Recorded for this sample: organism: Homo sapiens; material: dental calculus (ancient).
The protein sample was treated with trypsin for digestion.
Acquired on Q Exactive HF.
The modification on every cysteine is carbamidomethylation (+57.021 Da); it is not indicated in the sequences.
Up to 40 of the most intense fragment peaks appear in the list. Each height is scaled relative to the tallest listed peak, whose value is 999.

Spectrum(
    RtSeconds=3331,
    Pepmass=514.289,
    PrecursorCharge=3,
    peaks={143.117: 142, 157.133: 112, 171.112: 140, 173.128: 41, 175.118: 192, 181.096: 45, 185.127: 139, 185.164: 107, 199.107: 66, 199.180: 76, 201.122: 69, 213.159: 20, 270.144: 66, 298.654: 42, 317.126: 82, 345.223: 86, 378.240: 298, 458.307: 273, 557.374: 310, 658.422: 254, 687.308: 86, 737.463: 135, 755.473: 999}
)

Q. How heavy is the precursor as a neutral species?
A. 1539.845 Da, where the mass equals 3 times (m/z − 1.00728).

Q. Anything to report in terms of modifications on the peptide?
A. Nope.

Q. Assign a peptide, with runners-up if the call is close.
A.
1. LAADVCGVPTVLVAR (0.99)

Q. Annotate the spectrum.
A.
- 175.118: y1
- 345.223: y3
- 458.307: y4
- 557.374: y5
- 658.422: y6
- 755.473: y7
- 378.240: y7^2+
- 185.127: b2
- 687.308: b7
- 737.463: y7-H2O
- 157.133: a2
- 143.117: internal-VA-CO
- 171.112: internal-VA
- 173.128: internal-TV-CO
- 181.096: internal-PT-H2O
- 185.164: internal-VL-CO
- 199.107: internal-PT
- 201.122: internal-TV
- 213.159: internal-VL
- 317.126: internal-VCG

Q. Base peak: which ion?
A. m/z 755.473 is labelled y7, which refers to the last 7 residues (PTVLVAR), charge 1+.

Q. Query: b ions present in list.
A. b2 and b7.

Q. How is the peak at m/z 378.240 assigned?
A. The ion y7^2+ accounts for m/z 378.240: the last 7 residues (PTVLVAR), charge 2+.

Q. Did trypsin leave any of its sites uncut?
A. There are none.